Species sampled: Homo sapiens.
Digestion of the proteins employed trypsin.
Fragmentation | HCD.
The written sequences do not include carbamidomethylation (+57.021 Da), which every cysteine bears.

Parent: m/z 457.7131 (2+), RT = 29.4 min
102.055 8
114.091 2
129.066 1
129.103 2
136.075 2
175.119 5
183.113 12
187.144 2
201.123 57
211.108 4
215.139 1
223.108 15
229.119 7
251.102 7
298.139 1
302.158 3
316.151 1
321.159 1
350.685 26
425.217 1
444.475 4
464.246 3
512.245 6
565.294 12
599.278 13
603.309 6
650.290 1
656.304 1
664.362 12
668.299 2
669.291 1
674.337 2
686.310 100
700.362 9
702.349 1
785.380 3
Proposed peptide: [+42.0106]-SVSSSSYR
How sure: 0.99
Modified residues: acetylation on the N-terminus | Matched intensity: 70% | Bond coverage: 6 of 7 | Measured neutral mass: 913.412 Da | Order taken from the database: S6-Y7
Peaks accounted for: 102.055 a1, 136.075 imm(Y), 175.119 y1, 201.123 a2, 211.108 b2-H2O, 223.108 int. SY-CO, 229.119 b2, 251.102 int. SY, 298.139 b3-H2O, 316.151 b3, 321.159 y2-NH3, 425.217 y3, 512.245 y4, 599.278 y5, 668.299 y6-H2O, 669.291 y6-NH3, 686.310 y6, 785.380 y7